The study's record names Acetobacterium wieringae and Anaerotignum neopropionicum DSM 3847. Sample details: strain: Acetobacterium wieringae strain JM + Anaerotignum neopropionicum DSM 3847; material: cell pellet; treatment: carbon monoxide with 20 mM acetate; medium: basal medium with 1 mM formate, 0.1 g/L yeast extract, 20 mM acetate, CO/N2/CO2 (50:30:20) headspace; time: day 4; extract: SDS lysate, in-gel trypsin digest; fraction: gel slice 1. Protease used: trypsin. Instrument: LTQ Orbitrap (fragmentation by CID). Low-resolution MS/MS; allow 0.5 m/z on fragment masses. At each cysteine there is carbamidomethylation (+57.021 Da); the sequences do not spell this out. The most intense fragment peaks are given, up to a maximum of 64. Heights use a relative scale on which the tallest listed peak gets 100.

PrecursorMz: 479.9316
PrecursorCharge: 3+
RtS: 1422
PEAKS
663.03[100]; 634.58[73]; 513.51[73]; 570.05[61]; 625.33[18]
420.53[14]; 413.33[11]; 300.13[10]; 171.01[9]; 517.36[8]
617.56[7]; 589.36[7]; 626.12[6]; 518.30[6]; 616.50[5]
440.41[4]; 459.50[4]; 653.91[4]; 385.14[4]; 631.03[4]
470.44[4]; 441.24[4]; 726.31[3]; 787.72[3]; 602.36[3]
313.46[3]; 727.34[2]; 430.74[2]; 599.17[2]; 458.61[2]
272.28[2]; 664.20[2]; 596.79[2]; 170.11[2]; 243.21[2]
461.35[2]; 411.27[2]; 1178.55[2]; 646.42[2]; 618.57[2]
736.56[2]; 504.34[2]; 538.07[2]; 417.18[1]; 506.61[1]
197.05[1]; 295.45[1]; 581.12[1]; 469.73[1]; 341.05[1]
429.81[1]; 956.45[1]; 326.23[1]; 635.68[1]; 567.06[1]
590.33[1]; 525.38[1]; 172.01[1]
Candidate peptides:
1. LGEIGEIHPM[Oxidation]VVK (0.99)
Modified residues: oxidation on M10; Formula: C64H108N16O19S; Calculated monoisotopic mass: 1436.7697 Da; Error: +2.2 ppm; Matched intensity: 79%; Cleavages seen: 8 of 12; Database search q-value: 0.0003
Fragment ions: 589.36 [y5]; 726.31 [y6]; 420.53 [y7(2+)]; 513.51 [y9(2+)]; 570.05 [y10(2+)]; 634.58 [y11(2+)]; 663.03 [y12(2+)]; 171.01 [b2]; 413.33 [b4]; 470.44 [b5]; 599.17 [b6]; 625.33 [y11-18(2+)]; 653.91 [y12-18(2+)]; 272.28 [a3]; 300.13 [b3 or b6(2+)]; 590.33 [y5 13C]